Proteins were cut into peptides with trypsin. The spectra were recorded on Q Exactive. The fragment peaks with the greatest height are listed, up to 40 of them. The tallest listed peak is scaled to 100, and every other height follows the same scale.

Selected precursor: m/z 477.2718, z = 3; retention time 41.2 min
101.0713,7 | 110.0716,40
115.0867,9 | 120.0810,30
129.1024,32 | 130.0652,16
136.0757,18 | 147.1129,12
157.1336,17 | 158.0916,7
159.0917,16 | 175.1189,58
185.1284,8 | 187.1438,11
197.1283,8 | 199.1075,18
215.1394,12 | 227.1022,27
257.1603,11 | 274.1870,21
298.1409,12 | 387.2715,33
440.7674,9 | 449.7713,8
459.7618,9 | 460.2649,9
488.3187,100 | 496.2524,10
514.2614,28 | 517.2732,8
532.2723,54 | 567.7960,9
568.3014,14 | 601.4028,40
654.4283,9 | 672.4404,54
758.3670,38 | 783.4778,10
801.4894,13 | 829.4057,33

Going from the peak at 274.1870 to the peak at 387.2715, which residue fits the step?
Between the peaks lies a gap of 113.0845, matching leucine or isoleucine (L/I), for which the residue mass is 113.0841.

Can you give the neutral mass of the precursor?
First m/z − 1.00728, then × 3: 1428.794 Da.

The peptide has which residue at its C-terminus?
Arginine, symbol R.

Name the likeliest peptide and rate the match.
* KGASTSPEALTLVR, secure

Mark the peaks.
175.1189: y1 | 274.1870: y2 | 387.2715: y3 | 488.3187: y4 | 601.4028: y5 | 672.4404: y6 | 801.4894: y7 | 449.7713: y8++ | 257.1603: b3 | 532.2723: b6 | 758.3670: b8 | 829.4057: b9 | 158.0916: y1-NH3 | 654.4283: y6-H2O | 783.4778: y7-H2O | 440.7674: y8-H2O++ | 120.0810: b3-H2O++ | 514.2614: b6-H2O | 157.1336: AL-CO internal | 185.1284: AL internal | 187.1438: LT-CO internal | 197.1283: LT-H2O internal | 199.1075: PE-CO internal | 215.1394: LT internal | 227.1022: PE internal | 298.1409: PEA internal

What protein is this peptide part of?
Coenzyme A biosynthesis bifunctional protein CoaBC (coaBC, Q1D455), residues 295 to 308.

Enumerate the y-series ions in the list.
y1, y2, y3, y4, y5, y6, y7 and y8.

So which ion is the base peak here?
The m/z 488.3187 peak is y4, meaning the last 4 residues (TLVR), charge 1+.

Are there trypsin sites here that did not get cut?
The number of missed sites is 1: after K1.